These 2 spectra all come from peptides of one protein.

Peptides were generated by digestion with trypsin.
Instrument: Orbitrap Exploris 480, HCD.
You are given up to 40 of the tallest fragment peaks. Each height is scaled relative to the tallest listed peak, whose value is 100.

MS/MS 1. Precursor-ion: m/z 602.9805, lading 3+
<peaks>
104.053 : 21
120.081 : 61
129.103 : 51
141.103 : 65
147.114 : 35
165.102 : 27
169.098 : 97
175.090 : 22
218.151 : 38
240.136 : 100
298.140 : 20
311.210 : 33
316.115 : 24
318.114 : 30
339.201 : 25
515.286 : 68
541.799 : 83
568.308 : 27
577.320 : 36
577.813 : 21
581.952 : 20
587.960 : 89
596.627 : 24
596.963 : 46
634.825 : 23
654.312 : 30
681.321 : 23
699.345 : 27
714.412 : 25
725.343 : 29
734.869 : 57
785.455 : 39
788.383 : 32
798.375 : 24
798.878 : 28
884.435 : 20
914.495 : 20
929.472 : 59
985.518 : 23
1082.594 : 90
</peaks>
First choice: PAAVAEDAPAEAAKPAEAK - 0.99
Identified fragments:
y1-H2O: 129.103
a2: 141.103
y1: 147.114
b2: 169.098
y2: 218.151
b3: 240.136
int PAE: 298.140
a4: 311.210
int AED: 316.115
b4: 339.201
y5: 515.286
y11 2+: 541.799
y12-H2O 2+: 568.308
y12 2+: 577.320
y13 2+: 634.825
b7: 654.312
y14 2+: 699.345
y7: 714.412
b8: 725.343
y15 2+: 734.869
y8: 785.455
y9: 914.495
y10: 985.518
y11: 1082.594

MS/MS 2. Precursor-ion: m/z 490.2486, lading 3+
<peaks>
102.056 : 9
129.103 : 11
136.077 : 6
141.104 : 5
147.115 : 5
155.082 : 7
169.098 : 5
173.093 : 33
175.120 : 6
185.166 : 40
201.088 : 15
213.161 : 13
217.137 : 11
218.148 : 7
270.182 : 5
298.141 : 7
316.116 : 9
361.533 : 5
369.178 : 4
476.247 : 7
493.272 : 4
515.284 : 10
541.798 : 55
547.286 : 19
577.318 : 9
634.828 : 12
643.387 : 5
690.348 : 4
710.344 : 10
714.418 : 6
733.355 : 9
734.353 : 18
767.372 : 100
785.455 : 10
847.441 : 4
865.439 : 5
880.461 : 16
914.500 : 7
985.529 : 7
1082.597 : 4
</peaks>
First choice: AEDAPAEAAKPAEAK - 0.99
Identified fragments:
E immonium: 102.056
y1-H2O: 129.103
y1: 147.115
a2: 173.093
b2: 201.088
y2: 218.148
int PAE: 298.141
b3: 316.116
int APAE: 369.178
y10 2+: 493.272
y5: 515.284
y11 2+: 541.798
y12 2+: 577.318
y13 2+: 634.828
y6: 643.387
y14-H2O 2+: 690.348
y7: 714.418
y8: 785.455
y9: 914.500
y10: 985.529
y11: 1082.597

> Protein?
Heterodisulfide reductase subunit A (C3Y92_17695, A0A4P6HU23, Solidesulfovibrio carbinolicus).

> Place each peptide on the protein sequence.
PAAVAEDAPAEAAKPAEAK (322-340), AEDAPAEAAKPAEAK (326-340).

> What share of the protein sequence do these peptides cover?
Out of 763 residues, 19; that is 2%.